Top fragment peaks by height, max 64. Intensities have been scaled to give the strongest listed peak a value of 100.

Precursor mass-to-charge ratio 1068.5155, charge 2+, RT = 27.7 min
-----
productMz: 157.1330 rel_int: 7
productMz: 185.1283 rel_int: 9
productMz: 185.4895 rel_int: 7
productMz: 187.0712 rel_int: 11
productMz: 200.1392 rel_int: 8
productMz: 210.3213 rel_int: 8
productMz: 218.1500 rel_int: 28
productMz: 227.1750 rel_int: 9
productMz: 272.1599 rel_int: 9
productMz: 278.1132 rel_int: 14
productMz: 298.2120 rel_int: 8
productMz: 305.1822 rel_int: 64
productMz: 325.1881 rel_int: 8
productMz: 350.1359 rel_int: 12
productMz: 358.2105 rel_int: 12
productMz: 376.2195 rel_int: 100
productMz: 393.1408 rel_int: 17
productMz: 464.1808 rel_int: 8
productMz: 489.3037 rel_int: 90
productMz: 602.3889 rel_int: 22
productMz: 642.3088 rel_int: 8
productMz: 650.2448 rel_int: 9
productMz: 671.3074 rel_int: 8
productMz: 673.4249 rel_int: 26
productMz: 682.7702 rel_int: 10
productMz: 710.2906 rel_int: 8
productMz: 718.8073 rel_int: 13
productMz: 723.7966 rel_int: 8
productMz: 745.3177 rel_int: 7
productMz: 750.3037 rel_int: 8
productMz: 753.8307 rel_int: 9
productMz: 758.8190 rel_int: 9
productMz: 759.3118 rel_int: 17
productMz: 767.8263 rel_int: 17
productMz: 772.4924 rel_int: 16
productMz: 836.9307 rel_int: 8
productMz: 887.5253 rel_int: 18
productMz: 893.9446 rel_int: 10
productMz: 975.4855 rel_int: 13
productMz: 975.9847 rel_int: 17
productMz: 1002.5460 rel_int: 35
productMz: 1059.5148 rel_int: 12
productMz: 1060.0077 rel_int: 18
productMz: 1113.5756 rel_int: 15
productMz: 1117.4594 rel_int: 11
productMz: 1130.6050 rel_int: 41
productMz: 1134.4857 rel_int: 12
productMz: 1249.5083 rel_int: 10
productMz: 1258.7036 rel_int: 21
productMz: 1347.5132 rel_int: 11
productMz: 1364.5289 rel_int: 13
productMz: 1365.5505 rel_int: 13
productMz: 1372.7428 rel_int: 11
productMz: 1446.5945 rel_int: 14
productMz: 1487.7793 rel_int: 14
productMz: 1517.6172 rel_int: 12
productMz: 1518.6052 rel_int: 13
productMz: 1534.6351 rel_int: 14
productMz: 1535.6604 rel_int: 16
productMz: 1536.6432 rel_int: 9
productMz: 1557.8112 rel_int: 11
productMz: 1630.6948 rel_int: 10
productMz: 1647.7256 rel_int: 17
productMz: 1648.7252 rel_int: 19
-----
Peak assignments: 218.15 y2 +AK; 305.18 y3 +S; 376.22 y4 +A; 489.30 y5 +I; 602.39 y6 +I; 673.42 y7 +A; 772.49 y8 +V; 887.53 y9 +D; 1002.55 y10 +D; 1130.61 y11 +Q; 1258.70 y12 +K; 1372.74 y13 +N; 1557.81 y15 +AN; 836.93 y16^2 +N[Deamidated]; 893.94 y17^2 +N; 975.49 y18^2 +Y; 187.07 b2 +GE; 350.14 b3 +Y; 464.18 b4 +N; 650.24 b6 +N[Deamidated]A; 1134.49 b10; 1249.51 b11 +D; 1364.53 b12 +D; 682.77 b12^2; 1534.64 b14 +VA; 767.83 b14^2; 1647.73 b15 +I; 200.14 y2-H2O; 358.21 y4-H2O; 1113.58 y11-NH3; 1117.46 b10-NH3; 1347.51 b12-NH3; 1446.59 b13-NH3; 723.80 b13-NH3^2; 1517.62 b14-NH3; 758.82 b14-H2O^2; 759.31 b14-NH3^2; 1630.69 b15-NH3; 1059.51 p-H2O^2; 1060.01 p-NH3^2; 157.13 int AI-CO; 185.13 int AI; 227.18 int II; 272.16 int IAS; 278.11 int YN; 298.21 int AII; 393.14 int YNN[Deamidated]; 975.98 y18^2 M+1; 1648.73 b15 M+1
Plausible peptides:
1. GEYNN[Deamidated]ANNKQDDVAIIASAK (75%)
2. GEYNNAN[Deamidated]NKQDDVAIIASAK (20%)
Source protein: Predicted carbohydrate binding protein (Fjoh_4174, A5FC88) | Location: 335-354 | Neutral mass: 2135.016 Da

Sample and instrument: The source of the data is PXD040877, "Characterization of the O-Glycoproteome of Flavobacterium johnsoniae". Sample species: Flavobacterium johnsoniae UW101. Proteolytic enzyme: trypsin. These spectra were measured on Orbitrap Fusion Lumos.